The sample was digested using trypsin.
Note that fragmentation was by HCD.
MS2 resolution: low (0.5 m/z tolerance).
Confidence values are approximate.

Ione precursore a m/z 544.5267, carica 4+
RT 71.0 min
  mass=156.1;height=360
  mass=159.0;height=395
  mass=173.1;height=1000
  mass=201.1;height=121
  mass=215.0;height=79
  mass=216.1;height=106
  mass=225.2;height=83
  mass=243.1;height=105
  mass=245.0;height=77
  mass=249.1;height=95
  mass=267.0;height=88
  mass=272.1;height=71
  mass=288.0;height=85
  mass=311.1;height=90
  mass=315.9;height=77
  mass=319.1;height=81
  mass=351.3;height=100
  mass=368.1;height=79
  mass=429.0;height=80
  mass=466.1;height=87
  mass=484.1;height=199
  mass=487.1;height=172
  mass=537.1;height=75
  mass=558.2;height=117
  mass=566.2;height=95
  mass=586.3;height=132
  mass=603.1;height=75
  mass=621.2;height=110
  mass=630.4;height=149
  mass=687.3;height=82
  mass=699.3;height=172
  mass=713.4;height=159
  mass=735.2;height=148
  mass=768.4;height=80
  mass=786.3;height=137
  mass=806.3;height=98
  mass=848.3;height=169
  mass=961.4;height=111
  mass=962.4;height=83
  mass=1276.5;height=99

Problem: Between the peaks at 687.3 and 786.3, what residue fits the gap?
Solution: Gap of 99.0 observed, consistent with residue mass 99.1 for valine (V).

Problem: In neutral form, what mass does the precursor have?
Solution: (m/z − 1.00728) × 4 = 2174.078 Da.

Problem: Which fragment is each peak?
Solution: 156.1: y1 +H, 484.1: y4 +AQE, 243.1: y4²⁺, 621.2: y5 +H, 311.1: y5²⁺, 735.2: y6 +N, 368.1: y6²⁺, 848.3: y7 +L, 961.4: y8 +L, 1276.5: y10 +WE, 201.1: b2 +TV, 687.3: b7, 786.3: b8 +V, 267.0: y2-H2O, 466.1: y4-H2O, 603.1: y5-H2O, 768.4: b8-H2O, 173.1: a2, 159.0: immonium W, 962.4: y8+i

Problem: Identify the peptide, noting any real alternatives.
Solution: TVGGKEDVIWELLNHAQEH (99%)

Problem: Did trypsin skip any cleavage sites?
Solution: Yes, 1; the enzyme did not cut after K5.

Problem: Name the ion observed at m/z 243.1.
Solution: m/z 243.1 is assigned as y4²⁺, that is, the last 4 residues (AQEH), charge 2+.

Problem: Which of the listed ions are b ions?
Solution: b2, b7 and b8.

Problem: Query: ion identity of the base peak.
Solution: At m/z 173.1: a2, corresponding to the first 2 residues (TV), charge 1+, minus CO.